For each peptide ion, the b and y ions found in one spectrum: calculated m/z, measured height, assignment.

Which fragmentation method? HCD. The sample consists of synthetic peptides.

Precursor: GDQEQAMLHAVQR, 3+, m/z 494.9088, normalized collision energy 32
173.056 569 b2
175.119 999 y1
301.114 240 b3
303.178 60 y2
305.675 319 y5++
362.217 131 y6++
402.246 318 y3
427.737 181 y7++
430.157 103 b4
463.255 620 y8++
473.283 676 y4
527.285 277 y9++
591.806 43 y10++
610.342 596 y5
654.804 43 b12++
655.835 74 y11++
713.349 30 y12++
723.426 202 y6
854.466 213 y7
925.504 139 y8
1053.562 47 y9

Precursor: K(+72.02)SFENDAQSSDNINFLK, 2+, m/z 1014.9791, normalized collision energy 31
147.113 725 y1
260.197 674 y2
288.155 610 b2
407.265 385 y3
435.224 836 b3
519.267 111 y9++
521.308 970 y4
564.266 376 b4
634.392 58 y5
676.328 175 y12++
678.309 123 b5
733.350 31 y13++
748.435 584 y6
793.336 104 b6
863.462 172 y7
864.373 318 b7
871.405 169 y15++
950.494 664 y8
992.432 346 b8
1037.526 999 y9
1079.464 215 b9
1165.585 488 y10
1236.622 753 y11
1351.649 203 y12
1395.566 29 b12
1465.692 352 y13
1594.734 343 y14
1622.693 16 b14
1741.803 141 y15
1828.835 117 y16
1882.845 41 b16

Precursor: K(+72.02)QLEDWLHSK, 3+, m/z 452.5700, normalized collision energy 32
147.113 644 y1
186.106 238 y3++
234.145 491 y2
242.648 80 y4++
329.182 839 b2
335.687 193 y5++
371.204 999 y3
393.201 25 y6++
436.711 9 b6++
442.266 330 b3
457.722 8 y7++
484.288 640 y4
514.264 352 y8++
561.783 40 b8++
571.309 163 b4
605.299 77 b9++
670.367 262 y5
686.336 319 b5
785.394 430 y6
872.415 67 b6
914.437 238 y7
985.499 12 b7
1027.521 31 y8

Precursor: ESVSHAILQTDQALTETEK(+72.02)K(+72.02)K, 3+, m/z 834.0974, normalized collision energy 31
147.113 466 y1
217.082 146 b2
347.229 449 y2
362.685 20 b7++
389.221 48 y5++
419.227 122 b8++
483.256 137 b9++
504.266 96 y7++
540.241 54 b5
547.345 276 y3
591.293 260 b11++
596.327 9 y9++
611.278 271 b6
655.323 245 b12++
660.356 14 y10++
676.388 192 y4
690.841 463 b13++
717.870 12 y11++
724.362 607 b7
777.435 535 y5
832.423 77 y13++
837.446 336 b8
862.429 57 b16++
906.478 369 y6
945.507 36 y15++
965.505 308 b9
977.474 22 b18++
1007.526 999 y7
1049.555 60 y17++
1066.553 153 b10
1120.610 485 y8
1181.580 196 b11
1191.647 252 y9
1309.638 120 b12
1380.675 98 b13
1434.732 35 y11
1493.759 101 b14
1663.839 7 y13
1723.850 17 b16
1953.940 8 b18

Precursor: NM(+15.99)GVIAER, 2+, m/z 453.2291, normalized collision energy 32
175.119 651 y1
244.645 13 y4++
262.086 339 b2
304.162 92 y2
319.107 96 b3
375.199 483 y3
396.208 72 y7++
418.175 99 b4
488.283 627 y4
531.260 18 b5
587.351 230 y5
602.297 2 b6
644.373 999 y6
731.339 9 b7
791.408 54 y7

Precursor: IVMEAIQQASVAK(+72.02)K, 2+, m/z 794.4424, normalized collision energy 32
147.113 999 y1
213.160 367 b2
347.229 563 y2
418.266 295 y3
473.243 161 b4
517.334 83 y4
522.806 97 y9++
544.280 98 b5
558.325 15 y10++
604.366 267 y5
675.404 253 y6
803.462 125 y7
931.521 549 y8
984.518 167 b9
1044.605 285 y9
1115.642 90 y10
1244.684 166 y11

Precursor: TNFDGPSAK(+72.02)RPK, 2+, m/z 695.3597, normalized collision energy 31
147.113 414 y1
216.098 780 b2
244.166 203 y2
363.166 228 b3
379.730 110 y6++
400.267 85 y3
428.256 285 y7++
456.767 999 y8++
478.193 374 b4
535.215 47 b5
587.814 227 y10++
600.383 245 y4
622.307 41 b11++
644.836 76 y11++
671.420 20 y5
855.505 474 y7
912.526 841 y8
1027.553 342 y9
1174.621 34 y10

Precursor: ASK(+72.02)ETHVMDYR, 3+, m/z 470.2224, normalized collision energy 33
159.076 69 b2
175.119 102 y1
338.182 999 y2
342.163 5 y5++
359.193 10 b3
363.674 8 b6++
410.692 106 y6++
413.209 14 b7++
453.209 69 y3
461.216 61 y7++
488.235 4 b4
525.737 44 y8++
536.242 3 b9++
584.250 265 y4
589.283 3 b5
625.795 83 y9++
669.311 76 y10++
683.318 238 y5
726.342 3 b6
820.377 120 y6
825.410 3 b7
921.425 134 y7
1050.467 108 y8

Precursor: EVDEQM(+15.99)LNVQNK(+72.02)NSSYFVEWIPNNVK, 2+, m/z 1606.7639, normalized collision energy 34
360.224 81 y3
571.320 999 y5
684.404 145 y6
999.526 87 y8

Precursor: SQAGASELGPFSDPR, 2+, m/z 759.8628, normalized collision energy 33
175.119 131 y1
216.098 249 b2
272.172 999 y2
287.135 66 b3
344.156 28 b4
387.199 12 y3
415.194 44 b5
631.268 13 b7
718.352 85 y6
775.373 228 y7
888.457 153 y8
1017.500 59 y9
1104.532 145 y10
1175.569 45 y11
1232.591 113 y12
1303.628 141 y13

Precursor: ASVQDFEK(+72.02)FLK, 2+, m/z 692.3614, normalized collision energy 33
147.113 330 y1
159.076 210 b2
258.145 124 b3
260.197 179 y2
386.203 56 b4
407.265 335 y3
607.381 309 y4
736.424 276 y5
883.492 534 y6
998.519 999 y7
1126.578 599 y8
1225.646 92 y9